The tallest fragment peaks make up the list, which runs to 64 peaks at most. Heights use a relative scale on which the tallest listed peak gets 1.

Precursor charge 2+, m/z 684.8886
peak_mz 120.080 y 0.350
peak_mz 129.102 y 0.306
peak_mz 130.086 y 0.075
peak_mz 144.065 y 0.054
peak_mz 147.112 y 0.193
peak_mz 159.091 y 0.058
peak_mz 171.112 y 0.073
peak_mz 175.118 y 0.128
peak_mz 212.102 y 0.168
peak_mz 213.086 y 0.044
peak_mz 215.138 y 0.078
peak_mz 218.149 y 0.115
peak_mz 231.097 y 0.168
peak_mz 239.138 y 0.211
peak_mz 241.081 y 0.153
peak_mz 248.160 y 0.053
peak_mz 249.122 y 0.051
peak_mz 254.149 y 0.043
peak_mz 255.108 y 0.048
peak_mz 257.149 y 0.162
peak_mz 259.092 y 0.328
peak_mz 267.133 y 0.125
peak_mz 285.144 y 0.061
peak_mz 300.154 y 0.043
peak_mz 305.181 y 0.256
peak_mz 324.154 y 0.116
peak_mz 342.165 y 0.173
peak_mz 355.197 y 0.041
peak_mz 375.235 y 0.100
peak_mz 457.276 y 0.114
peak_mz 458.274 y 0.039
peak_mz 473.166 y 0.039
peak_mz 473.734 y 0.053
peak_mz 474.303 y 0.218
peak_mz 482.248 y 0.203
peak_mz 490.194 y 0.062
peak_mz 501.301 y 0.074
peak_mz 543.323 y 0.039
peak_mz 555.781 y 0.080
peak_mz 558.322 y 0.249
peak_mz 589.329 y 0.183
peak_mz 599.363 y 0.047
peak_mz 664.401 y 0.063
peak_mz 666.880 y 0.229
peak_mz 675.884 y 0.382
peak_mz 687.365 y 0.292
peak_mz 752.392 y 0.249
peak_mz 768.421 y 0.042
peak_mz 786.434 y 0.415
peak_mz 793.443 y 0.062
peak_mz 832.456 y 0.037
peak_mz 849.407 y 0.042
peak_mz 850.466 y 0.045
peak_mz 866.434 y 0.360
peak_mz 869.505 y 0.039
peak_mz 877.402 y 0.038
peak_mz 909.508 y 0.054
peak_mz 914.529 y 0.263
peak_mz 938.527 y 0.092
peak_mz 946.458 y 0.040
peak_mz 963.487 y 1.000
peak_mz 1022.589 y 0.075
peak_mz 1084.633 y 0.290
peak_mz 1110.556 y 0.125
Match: (ac)-ELGLKVEGPVSAK - likely, 70%
Matched peaks: 147.112 -> y1; 218.149 -> y2; 305.181 -> y3; 501.301 -> y5; 558.322 -> y6; 687.365 -> y7; 786.434 -> y8; 914.529 -> y9; 1084.633 -> y11; 599.363 -> y12++; 285.144 -> b2; 342.165 -> b3; 129.102 -> y1-H2O; 130.086 -> y1-NH3; 768.421 -> y8-H2O; 267.133 -> b2-H2O; 324.154 -> b3-H2O; 664.401 -> b6-H2O; 793.443 -> b7-H2O; 850.466 -> b8-H2O; 144.065 -> a1; 257.149 -> a2; 675.884 -> parent-H2O++; 254.149 -> int(GPV); 355.197 -> int(PVSA)

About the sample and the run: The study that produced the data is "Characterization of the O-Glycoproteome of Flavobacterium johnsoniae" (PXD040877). Species sampled: Flavobacterium johnsoniae UW101. Experimental condition: strain: UW101; extract: SDS-PAGE gel bands, trypsin digest. Digestion: trypsin. The mass spectrometer used for acquisition was Orbitrap Fusion Lumos.